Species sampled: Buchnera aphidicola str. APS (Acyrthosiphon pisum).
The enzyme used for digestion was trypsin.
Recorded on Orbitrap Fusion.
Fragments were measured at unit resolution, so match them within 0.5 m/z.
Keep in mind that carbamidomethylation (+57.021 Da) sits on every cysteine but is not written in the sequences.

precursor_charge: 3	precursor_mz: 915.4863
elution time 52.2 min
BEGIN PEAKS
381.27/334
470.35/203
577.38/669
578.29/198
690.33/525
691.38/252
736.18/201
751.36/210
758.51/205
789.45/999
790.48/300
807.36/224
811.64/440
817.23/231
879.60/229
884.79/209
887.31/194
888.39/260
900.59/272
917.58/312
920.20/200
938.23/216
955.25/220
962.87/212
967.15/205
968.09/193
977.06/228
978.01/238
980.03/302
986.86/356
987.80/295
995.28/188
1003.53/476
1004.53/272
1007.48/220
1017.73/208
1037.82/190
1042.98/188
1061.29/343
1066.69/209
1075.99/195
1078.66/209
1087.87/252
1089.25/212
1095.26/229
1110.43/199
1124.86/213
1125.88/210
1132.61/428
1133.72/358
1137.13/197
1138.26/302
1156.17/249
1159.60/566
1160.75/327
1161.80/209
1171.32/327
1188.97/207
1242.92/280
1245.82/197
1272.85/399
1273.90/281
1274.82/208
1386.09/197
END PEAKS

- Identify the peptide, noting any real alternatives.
  KTEIFAPLSGDIINIEDVPDPVFSK
Match probability: 99%

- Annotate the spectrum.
  381.27: y3
577.38: y5
578.29: y5 13C
690.33: b6
691.38: b6 13C
789.45: y7
790.48: y7 13C
879.60: y16^2
888.39: y8
900.59: b8
920.20: b17-H2O^2
1003.53: y9
1004.53: y9 13C
1132.61: y10
1133.72: y10 13C
1137.13: y21^2
1159.60: b11
1160.75: b11 13C
1245.82: y11
1272.85: b12
1273.90: b12 13C

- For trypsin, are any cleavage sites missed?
  Count: 1. Location: after K1.

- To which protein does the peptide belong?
  PTS system glucose-specific EIIA component (crr, Q9WXI7), residues 12 to 36.